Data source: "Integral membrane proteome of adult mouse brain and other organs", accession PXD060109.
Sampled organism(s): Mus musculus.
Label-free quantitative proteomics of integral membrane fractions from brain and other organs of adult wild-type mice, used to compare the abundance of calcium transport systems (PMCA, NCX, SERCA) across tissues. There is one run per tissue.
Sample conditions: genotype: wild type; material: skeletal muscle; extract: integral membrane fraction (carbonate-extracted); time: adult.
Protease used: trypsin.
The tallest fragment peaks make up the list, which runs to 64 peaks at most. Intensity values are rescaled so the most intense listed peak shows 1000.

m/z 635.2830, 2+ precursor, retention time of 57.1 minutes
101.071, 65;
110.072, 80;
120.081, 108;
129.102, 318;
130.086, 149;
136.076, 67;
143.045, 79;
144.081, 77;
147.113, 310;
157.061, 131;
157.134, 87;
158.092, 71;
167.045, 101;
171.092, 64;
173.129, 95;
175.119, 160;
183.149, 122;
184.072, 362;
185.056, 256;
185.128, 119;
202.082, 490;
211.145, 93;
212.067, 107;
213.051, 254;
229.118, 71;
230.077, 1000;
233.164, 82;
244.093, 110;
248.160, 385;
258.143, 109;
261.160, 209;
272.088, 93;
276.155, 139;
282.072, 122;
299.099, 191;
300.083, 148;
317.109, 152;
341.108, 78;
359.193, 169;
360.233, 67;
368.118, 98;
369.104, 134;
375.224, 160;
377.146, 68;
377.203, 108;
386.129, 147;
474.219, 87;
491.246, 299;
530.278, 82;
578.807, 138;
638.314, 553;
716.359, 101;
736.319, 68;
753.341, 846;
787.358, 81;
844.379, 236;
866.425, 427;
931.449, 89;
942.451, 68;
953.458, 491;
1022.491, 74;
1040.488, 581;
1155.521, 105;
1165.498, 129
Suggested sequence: NDSSLDFNETK [0.99]
Modified residues: none; Formula: C52H80N14O23; Theoretical neutral mass: 1268.5521 Da; Error: -0.5 ppm; Cleavages seen: 10 of 10; Protein: Sarcoplasmic/endoplasmic reticulum calcium ATPase 1 (Atp2a1, Q8R429); Taxon: Mus musculus; Cleavage: one end was not made by the enzyme; Residues whose order the peaks leave open: none
Fragment annotation: {"147.113": "y1", "248.160": "y2", "377.203": "y3", "491.246": "y4", "638.314": "y5", "753.341": "y6", "866.425": "y7", "953.458": "y8", "1040.488": "y9", "1155.521": "y10", "230.077": "b2", "317.109": "b3", "129.102": "y1-H2O", "130.086": "y1-NH3", "359.193": "y3-H2O", "474.219": "y4-NH3", "736.319": "y6-NH3", "212.067": "b2-H2O", "213.051": "b2-NH3", "299.099": "b3-H2O", "300.083": "b3-NH3", "386.129": "b4-H2O", "202.082": "a2", "229.118": "LD internal", "244.093": "NE internal", "377.146": "DFN internal", "120.081": "imm F"}